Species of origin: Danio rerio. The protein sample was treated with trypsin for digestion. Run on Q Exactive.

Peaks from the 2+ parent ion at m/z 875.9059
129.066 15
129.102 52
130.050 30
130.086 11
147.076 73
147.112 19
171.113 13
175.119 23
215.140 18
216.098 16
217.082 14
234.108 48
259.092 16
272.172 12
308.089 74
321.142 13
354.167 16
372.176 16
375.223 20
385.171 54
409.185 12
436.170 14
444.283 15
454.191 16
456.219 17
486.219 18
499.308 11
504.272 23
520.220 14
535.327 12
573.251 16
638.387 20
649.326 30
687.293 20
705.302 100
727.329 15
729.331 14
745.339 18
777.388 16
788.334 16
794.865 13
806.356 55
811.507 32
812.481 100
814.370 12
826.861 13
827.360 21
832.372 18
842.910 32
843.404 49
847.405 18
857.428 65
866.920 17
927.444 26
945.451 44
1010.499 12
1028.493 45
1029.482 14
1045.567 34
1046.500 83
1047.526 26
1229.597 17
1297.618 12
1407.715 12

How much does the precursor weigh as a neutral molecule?
(m/z − 1.00728) × 2 = 1749.797 Da.

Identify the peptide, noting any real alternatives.
KEEEQTSITPTADSSQ (0.99)

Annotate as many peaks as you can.
705.302 y7; 1046.500 b9; 147.076 y1; 806.356 y8; 385.171 int(PTAD); 234.108 y2; 1028.493 b9-H2O; 945.451 b8; 130.050 y1-NH3; 649.326 b12-H2O++; 927.444 b8-H2O; 687.293 y7-H2O; 215.140 int(IT); 745.339 b6; 832.372 b7; 259.092 int(EE); 788.334 y8-H2O; 216.098 y2-H2O; 727.329 b6-H2O; 129.066 y1-H2O; 436.170 y4; 1029.482 b9-NH3; 217.082 y2-NH3; 321.142 y3; 814.370 b7-H2O; 1297.618 b12-H2O

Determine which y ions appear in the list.
y1, y2, y3, y4, y7 and y8.

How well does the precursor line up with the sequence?
With a calculated m/z of 875.9025, the error comes to +3.9 ppm.